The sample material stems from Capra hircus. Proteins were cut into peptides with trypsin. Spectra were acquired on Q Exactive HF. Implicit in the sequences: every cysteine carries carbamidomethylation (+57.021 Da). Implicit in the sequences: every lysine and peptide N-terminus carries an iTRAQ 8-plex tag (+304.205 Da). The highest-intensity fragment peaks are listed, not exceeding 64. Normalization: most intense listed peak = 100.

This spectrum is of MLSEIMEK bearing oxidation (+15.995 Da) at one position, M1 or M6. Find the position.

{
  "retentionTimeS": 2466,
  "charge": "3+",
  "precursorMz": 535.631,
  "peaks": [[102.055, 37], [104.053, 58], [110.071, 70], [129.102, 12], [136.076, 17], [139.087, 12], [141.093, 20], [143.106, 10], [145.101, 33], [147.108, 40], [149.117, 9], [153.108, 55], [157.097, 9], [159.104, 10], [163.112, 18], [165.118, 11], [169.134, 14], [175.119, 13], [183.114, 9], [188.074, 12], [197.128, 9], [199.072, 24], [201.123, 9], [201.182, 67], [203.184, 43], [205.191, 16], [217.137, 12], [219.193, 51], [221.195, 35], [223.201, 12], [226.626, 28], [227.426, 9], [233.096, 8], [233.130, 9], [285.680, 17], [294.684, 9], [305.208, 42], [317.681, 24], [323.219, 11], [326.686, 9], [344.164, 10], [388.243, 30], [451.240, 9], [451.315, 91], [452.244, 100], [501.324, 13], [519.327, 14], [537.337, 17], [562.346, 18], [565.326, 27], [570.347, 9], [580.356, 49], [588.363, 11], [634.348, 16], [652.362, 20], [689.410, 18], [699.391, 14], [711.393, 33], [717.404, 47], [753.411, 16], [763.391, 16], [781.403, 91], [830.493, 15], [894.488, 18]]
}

Site assignment: M1 (M[Oxidation]LSEIMEK). The signal assigned to b1 at 452.244, y3 at 711.393 and b4 at 781.403 is compatible with M1 and not with M6.

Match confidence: confident
Marked peaks: b1 at 452.244, b4 at 781.403, y1 at 451.315, Imm-M at 104.053, y2 at 580.356, b4-CH4SO at 717.404, tag ion at 305.208, Imm-E at 102.055, y3 at 711.393, b2 at 565.326, b3 at 652.362, y2-H2O at 562.346, b5 at 894.488, a2 at 537.337, a4 at 753.411, b3-H2O at 634.348, b4-H2O at 763.391, b3-CH4SO at 588.363